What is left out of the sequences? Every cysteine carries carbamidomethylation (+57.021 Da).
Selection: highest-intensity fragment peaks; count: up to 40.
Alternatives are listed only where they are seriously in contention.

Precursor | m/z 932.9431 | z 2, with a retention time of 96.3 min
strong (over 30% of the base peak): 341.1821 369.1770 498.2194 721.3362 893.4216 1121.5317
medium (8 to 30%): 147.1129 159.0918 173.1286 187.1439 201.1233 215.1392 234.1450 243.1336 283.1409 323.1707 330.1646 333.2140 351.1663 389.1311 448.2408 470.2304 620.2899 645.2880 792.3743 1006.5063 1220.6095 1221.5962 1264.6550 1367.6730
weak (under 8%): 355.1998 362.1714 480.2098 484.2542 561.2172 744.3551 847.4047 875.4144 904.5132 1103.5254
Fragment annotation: y1 147.11 | internal SL-CO 173.13 | internal IT-CO 187.14 | internal SL 201.12 | internal IT 215.14 | y2 234.15 | internal LE 243.13 | internal SLE 330.16 | y3 333.21 | a4 341.18 | b4-H2O 351.17 | internal FVD 362.17 | b4 369.18 | internal TGDD 389.13 | y4 448.24 | b5-H2O 480.21 | b5 498.22 | y6 620.29 | b6 645.29 | y7 721.34 | b7 744.36 | y8 792.37 | y9-H2O 875.41 | y9 893.42 | y10 1006.51 | y11-H2O 1103.53 | y11 1121.53 | y12 1220.61 | y13 1367.67
Top hit: (pyro)-QGSLEFVDITATGDDVSK (prob. 99%)
Monoisotopic mass: 1863.8738 Da
Share of listed intensity explained: 86%
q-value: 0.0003
Source protein: Glutaredoxin-1 (GLRX, A0A5F5PPQ9)
Organism: Equus caballus
Order not fixed by the main ion series: Q1-L4, G13-D14

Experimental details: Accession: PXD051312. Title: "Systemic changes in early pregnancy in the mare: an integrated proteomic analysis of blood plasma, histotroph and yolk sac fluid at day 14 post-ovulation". The sample comes from Equus caballus. The study examines systemic proteome changes in early equine pregnancy by comparing blood plasma from pregnant and non-pregnant Thoroughbred mares at day 14 after ovulation. Plasma results were aligned with proteomes of uterine fluid (histotroph) and conceptus yolk sac fluid from 14-day pregnant mares. The protease here was trypsin. Ion dissociation was performed by HCD.